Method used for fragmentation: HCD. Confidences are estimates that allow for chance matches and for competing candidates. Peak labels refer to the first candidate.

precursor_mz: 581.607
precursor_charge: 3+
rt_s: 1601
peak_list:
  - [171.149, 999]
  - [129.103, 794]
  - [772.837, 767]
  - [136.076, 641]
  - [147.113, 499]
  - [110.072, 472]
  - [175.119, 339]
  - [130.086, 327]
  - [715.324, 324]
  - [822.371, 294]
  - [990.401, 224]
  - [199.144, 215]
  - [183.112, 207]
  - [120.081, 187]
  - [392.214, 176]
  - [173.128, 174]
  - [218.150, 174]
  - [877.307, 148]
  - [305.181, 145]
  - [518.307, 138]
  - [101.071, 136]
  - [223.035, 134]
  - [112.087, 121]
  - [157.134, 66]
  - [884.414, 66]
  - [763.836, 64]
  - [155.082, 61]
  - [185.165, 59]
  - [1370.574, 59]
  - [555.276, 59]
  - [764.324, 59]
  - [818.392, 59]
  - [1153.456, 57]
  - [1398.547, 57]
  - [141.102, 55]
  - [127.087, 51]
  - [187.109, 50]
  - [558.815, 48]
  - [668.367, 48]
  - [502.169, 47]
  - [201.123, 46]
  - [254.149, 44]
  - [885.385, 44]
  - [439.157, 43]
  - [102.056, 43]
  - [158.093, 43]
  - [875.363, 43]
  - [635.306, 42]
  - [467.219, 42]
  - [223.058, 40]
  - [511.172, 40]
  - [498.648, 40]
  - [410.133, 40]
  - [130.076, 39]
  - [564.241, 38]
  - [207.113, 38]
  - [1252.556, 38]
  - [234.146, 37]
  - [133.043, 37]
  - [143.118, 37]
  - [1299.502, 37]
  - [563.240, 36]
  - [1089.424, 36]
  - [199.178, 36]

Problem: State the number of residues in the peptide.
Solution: Its length is 15 residues.

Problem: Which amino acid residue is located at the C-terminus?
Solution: K, lysine.

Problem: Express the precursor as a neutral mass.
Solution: The m/z less the proton mass (1.00728), all multiplied by 3, is 1741.799 Da.

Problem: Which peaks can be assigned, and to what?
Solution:
ion	m/z
imm E	102.056
imm R-NH3	112.087
y1-H2O	129.103
y1-NH3	130.086
imm C(cam)	133.043
imm Y	136.076
y1	147.113
a2	171.149
b2	199.144
y2-NH3	201.123
y2	218.150
y3	305.181
y4	392.214
y5	555.276
y11++	635.306
y6	668.367
y12++	715.324
y13-H2O++	763.836
y13-NH3++	764.324
y13++	772.837
y14++	822.371

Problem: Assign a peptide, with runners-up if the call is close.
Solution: VVDC(cam)SNREDIYSSAK
Posterior probability: 0.99

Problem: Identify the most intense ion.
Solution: The ion observed at m/z 171.149 is a2. It represents the first 2 residues (VV), charge 1+, minus CO.